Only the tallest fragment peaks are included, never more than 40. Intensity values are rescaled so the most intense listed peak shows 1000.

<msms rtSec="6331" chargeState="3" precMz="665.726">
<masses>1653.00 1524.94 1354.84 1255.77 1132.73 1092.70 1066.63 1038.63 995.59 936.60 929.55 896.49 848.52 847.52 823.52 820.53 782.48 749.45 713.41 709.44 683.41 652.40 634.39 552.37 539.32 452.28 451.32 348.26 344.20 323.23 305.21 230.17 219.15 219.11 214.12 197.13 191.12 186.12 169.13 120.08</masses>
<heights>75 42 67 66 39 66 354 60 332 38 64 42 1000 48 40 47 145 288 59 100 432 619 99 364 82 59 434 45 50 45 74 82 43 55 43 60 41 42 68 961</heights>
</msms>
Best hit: [TMTpro]-FSLPVFAFVMTK[TMTpro]
Conf.: 99%
PTMs: a TMTpro tag on the N-terminus and a TMTpro tag on K12; Formula: C85[13C]14H153N15[15N]4O21S; Intensity explained: 85%; Measured neutral mass: 1994.156 Da; Residues the ladder does not order: none
Fragment assignments: 451.32 -> y1 +K[TMTpro], 552.37 -> y2 +T, 683.41 -> y3 +M, 782.48 -> y4 +V, 929.55 -> y5 +F, 452.28 -> b1 +[TMTpro]-F, 539.32 -> b2 +S, 652.40 -> b3 +L, 749.45 -> b4 +P, 848.52 -> b5 +V, 995.59 -> b6 +F, 1066.63 -> b7 +A, 634.39 -> b3-H2O, 820.53 -> a5, 1038.63 -> a7, 169.13 -> internal PV-CO, 191.12 -> internal FA-CO, 197.13 -> internal PV, 219.11 -> internal FA, 344.20 -> internal PVF, 120.08 -> imm. F, 305.21 -> whole tag

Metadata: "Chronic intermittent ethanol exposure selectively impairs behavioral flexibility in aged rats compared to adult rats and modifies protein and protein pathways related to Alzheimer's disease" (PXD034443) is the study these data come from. The sample was taken from Rattus norvegicus. Conditions of this sample: material: hippocampus; time: young adult (8 weeks old at start); tmt mix: ethanol gavage and water gavage rats; fraction: 13. The digestion used trypsin. Acquisition instrument: Q Exactive HF.